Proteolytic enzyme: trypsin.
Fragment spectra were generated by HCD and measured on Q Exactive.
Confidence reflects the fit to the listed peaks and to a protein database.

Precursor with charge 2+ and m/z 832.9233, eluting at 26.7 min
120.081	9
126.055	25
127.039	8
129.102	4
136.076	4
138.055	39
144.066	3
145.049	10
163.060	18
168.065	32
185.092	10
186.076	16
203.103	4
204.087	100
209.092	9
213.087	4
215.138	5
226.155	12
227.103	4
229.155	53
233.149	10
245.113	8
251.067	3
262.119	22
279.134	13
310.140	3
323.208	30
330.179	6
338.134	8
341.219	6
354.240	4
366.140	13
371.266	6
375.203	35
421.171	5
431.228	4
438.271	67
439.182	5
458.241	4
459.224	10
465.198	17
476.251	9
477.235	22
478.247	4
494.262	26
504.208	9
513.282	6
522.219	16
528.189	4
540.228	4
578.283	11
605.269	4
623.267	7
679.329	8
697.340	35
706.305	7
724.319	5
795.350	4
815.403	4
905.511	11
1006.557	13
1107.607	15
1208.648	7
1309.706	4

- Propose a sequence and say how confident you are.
  EPETTTTAPVAEPPKP - almost certain

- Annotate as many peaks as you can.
  209.092 (b2-H2O); 226.155 (y2-H2O); 227.103 (b2); 323.208 (y3-H2O); 338.134 (b3-H2O); 341.219 (y3); 438.271 (y4); 439.182 (b4-H2O); 540.228 (b5-H2O); 905.511 (y9); 1006.557 (y10); 1107.607 (y11); 1208.648 (y12); 1309.706 (y13)

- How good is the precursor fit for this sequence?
  Theory gives m/z 832.9225; the error is then +0.9 ppm.

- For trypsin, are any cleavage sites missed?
  No.

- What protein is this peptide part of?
  Plasma membrane-associated cation-binding protein 1 (PCAP1, Q96262, Arabidopsis thaliana), residues 210 to 225.